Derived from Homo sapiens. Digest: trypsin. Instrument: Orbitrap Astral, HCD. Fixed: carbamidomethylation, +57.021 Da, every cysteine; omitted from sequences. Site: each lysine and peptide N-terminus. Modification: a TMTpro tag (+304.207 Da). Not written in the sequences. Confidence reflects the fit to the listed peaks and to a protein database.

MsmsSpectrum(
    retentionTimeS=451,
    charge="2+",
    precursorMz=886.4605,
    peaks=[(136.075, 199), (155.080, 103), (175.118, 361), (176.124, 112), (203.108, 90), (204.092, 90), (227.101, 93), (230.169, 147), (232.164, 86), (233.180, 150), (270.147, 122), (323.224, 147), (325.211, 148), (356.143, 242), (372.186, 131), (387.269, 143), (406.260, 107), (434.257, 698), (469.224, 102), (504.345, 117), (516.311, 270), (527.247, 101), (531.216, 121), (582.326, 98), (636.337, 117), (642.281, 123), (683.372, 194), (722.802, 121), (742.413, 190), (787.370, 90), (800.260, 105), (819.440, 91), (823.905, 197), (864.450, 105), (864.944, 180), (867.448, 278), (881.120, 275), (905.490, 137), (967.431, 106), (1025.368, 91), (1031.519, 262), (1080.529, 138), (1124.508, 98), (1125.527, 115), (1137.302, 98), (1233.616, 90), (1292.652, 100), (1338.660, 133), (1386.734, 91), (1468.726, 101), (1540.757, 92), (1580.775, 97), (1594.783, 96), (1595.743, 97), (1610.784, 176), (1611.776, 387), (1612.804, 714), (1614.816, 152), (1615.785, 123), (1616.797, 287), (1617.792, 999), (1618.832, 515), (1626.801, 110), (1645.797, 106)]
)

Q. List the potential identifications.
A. EFTANYPEEIVR (secure, 99%)

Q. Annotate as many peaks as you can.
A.
mz,ion
434.257,b1
175.118,y1
867.448,b5
516.311,y4
356.143,int(PEE)
136.075,Y immonium
742.413,y6
387.269,y3
1338.660,y11
406.260,a1
469.224,int(PEEI)
1580.775,b11-17

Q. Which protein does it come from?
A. ABC-type organic anion transporter ABCA8 (ABCA8, O94911), residues 115 to 126.